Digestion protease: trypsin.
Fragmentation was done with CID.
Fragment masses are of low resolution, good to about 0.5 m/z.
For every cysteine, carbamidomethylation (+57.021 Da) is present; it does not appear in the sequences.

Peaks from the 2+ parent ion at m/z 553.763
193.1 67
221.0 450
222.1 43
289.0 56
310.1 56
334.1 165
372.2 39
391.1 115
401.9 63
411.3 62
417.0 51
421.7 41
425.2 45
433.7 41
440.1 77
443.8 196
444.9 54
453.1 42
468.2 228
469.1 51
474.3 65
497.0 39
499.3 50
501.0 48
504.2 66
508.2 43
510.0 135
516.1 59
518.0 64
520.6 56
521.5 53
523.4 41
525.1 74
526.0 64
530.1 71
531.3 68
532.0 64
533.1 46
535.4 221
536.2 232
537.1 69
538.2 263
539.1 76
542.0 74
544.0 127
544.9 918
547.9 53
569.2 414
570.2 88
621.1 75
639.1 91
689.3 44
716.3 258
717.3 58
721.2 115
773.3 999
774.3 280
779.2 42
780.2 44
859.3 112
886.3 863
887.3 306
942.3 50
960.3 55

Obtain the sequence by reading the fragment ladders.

The uncharged mass of the precursor at m/z 553.763 (2+) is 1105.511 Da.

y fragments, read from the C-terminus, starting with one water and one proton (19.018):
y2 310.1: +291.1 = a gap consistent with C(+57.02) + M, or K/Q + Y
y3 411.3: +101.2 = T
y4 468.2: +56.9 = G
y5 569.2: +101.0 = T
y6 716.3: +147.1 = F
y7 773.3: +57.0 = G
y8 886.3: +113.0 = L/I
Last y ion to whole peptide (MH+): 220.2 = a gap consistent with G + Y

b ions in order from the N-terminus, measured from a proton (1.007):
b2 221.0: +220.0 = a gap consistent with G + Y
b3 334.1: +113.1 = L/I
b4 391.1: +57.0 = G
b5 538.2: +147.1 = F
b6 639.1: +100.9 = T
b? 960.3: +321.2 = unidentified residues
The whole peptide (MH+ - H2O) lies 128.2 above the last b ion, matching K/Q

Across the two ladders, b 960.3 to the complement of y 310.1: 162.9 = Y

Putting the steps together: [220.0]LGFTGTY(K/Q). This is not a full sequence. L = Leu or Ile.

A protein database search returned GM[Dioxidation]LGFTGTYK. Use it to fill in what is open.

220.0 Da is GM[Dioxidation], whose residues add up to 220.052.
Whole peptide: calculated 1105.511 Da, measured 1105.511.

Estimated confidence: fairly confident
Interpreted peaks: 193.1 -> a2; 221.0 -> b2; 310.1 -> y2; 334.1 -> b3; 391.1 -> b4; 411.3 -> y3; 443.8 -> y8^2; 468.2 -> y4; 469.1 -> y4+i; 538.2 -> b5; 539.1 -> b5+i; 544.9 -> parent-18^2; 569.2 -> y5; 570.2 -> y5+i; 621.1 -> b6-18; 639.1 -> b6; 716.3 -> y6; 717.3 -> y6+i; 773.3 -> y7; 774.3 -> y7+i; 779.2 -> b8-18; 886.3 -> y8; 887.3 -> y8+i; 942.3 -> b9-18; 960.3 -> b9